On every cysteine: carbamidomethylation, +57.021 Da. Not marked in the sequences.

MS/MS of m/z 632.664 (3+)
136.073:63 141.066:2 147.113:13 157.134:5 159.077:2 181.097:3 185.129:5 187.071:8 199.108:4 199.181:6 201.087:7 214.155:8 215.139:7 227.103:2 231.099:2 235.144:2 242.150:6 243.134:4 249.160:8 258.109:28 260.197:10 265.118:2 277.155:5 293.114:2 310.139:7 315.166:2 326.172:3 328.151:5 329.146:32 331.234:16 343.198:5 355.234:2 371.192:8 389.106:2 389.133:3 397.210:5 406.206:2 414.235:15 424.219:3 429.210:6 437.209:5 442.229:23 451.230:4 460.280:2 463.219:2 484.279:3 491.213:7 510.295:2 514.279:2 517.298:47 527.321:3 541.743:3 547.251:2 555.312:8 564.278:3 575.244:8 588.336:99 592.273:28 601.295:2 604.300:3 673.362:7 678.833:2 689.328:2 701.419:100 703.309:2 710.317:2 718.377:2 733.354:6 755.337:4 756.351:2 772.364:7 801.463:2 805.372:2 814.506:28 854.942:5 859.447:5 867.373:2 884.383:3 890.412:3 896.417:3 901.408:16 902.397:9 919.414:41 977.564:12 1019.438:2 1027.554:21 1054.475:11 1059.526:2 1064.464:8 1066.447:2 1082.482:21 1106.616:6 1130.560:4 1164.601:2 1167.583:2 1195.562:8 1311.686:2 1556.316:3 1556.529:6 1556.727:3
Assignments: y1 (147.11) | y2 (260.20) | y3 (331.23) | y4 (460.28) | y5 (517.30) | y6 (588.34) | y7 (701.42) | y8 (814.51) | y9 (977.56) | y10 (1106.62) | b2 (187.07) | b3 (315.17) | b4 (429.21) | b5 (592.27) | b6 (689.33) | b8 (919.41) | b9 (1082.48) | b9^2 (541.74) | b10 (1195.56) | b5-NH3 (575.24) | b7-H2O (772.36) | b8-H2O (901.41) | b8-NH3 (902.40) | b9-H2O (1064.46) | a2 (159.08) | a5 (564.28) | int. IA-CO (157.13) | int. PT-H2O (181.10) | int. IA (185.13) | int. PT (199.11) | int. EA (201.09) | int. TE (231.10) | int. IAG (242.15) | int. YL-CO (249.16) | int. AGE (258.11) | int. EY-CO (265.12) | int. YL (277.16) | int. EY (293.11) | int. PTE-H2O (310.14) | int. PTE (328.15) | int. AGEA (329.15) | int. LIAG (355.23) | int. IAGE (371.19) | int. KNY (406.21) | int. YPTE (491.21) | int. PTEYL (604.30) | immonium Y (136.07)
Candidates:
1. ADKNYPTEYLIAGEAIK - 99%
Chemical formula: C86H134N20O28 | Matched intensity: 75% | Bonds covered: 15 of 16

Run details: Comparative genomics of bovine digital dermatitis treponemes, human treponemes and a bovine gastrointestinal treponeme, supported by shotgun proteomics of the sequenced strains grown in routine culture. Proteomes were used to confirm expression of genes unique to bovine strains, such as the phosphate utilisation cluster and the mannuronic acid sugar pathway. Conditions of this sample: organism: Treponema phagedenis; material: cell pellet. Proteolytic enzyme: trypsin. Measured on Q Exactive.